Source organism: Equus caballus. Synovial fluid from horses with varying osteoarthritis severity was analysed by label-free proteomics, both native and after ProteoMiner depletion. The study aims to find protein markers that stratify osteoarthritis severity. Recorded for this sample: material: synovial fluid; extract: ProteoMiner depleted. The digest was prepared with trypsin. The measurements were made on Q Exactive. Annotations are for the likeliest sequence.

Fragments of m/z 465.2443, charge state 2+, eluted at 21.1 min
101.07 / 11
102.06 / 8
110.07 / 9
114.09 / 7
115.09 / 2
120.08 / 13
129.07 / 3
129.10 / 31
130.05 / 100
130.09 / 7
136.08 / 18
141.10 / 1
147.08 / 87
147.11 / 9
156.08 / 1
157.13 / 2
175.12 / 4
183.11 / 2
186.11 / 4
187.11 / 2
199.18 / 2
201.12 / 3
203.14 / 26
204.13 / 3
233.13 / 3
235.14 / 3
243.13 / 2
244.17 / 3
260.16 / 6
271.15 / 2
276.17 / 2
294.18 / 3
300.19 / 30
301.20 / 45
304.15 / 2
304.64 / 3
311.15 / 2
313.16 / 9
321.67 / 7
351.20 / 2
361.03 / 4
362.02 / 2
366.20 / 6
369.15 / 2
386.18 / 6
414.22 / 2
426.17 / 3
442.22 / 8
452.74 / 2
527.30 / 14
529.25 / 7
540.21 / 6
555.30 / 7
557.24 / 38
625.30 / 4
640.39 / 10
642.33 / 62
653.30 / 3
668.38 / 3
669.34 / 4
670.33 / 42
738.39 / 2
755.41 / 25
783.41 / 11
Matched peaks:
* 147.08 = y1
* 260.16 = y2
* 386.18 = b3
* 557.24 = b5
* 670.33 = b6
* 783.41 = b7
* 129.07 = y1-H2O
* 130.05 = y1-NH3
* 243.13 = y2-NH3
* 369.15 = b3-NH3
* 426.17 = b4-NH3
* 540.21 = b5-NH3
* 653.30 = b6-NH3
* 529.25 = a5
* 642.33 = a6
* 755.41 = a7
* 271.15 = int(NR)
* 442.22 = int(NRGN)
* 101.07 = imm Q
Leading candidate: DNRGNLLQ (confidence 0.95)
Formula: C37H64N14O14 | Calculated monoisotopic mass: 928.4726 Da | Precursor mass error: +1.5 ppm | Share of listed intensity explained: 56% | Bond coverage: 4 of 7 | Source protein: Fibronectin (FN1, Q28377) | Protein positions: 250-257 | Precursor neutral mass: 928.474 Da | Cleavage: one end was not made by the enzyme